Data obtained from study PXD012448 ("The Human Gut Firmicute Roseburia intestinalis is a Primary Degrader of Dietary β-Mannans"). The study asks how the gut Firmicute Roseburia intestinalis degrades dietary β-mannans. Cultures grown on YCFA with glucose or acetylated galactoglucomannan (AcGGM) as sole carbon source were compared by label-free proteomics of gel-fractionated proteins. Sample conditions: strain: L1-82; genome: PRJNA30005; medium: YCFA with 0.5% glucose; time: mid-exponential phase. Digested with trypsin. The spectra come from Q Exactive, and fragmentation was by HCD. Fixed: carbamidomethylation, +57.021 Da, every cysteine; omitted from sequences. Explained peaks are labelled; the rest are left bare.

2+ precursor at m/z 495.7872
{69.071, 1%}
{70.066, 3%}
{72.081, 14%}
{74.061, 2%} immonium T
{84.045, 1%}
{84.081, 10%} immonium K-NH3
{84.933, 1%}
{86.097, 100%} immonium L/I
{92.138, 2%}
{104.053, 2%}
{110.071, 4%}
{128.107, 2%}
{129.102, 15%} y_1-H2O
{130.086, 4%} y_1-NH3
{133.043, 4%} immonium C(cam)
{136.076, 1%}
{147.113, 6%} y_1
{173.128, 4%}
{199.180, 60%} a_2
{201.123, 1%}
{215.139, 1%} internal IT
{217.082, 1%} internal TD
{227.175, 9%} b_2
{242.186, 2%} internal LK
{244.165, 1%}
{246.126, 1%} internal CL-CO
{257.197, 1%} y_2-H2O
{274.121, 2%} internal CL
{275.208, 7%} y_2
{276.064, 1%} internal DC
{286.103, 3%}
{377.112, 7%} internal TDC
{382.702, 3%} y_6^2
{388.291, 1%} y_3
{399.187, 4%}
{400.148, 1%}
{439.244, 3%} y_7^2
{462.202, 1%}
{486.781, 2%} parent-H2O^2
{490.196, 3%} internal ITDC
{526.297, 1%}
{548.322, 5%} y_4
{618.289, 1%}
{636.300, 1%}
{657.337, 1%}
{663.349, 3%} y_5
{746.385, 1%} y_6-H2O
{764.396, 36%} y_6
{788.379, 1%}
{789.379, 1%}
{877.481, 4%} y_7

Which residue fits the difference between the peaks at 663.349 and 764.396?
The distance between the peaks is 101.047, which fits the residue mass of threonine (T), 101.048.

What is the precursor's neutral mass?
Applying (m/z − 1.00728) × 2 yields 989.560 Da.

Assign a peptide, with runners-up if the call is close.
* LITDCLKK - very high, 99%

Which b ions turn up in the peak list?
b2.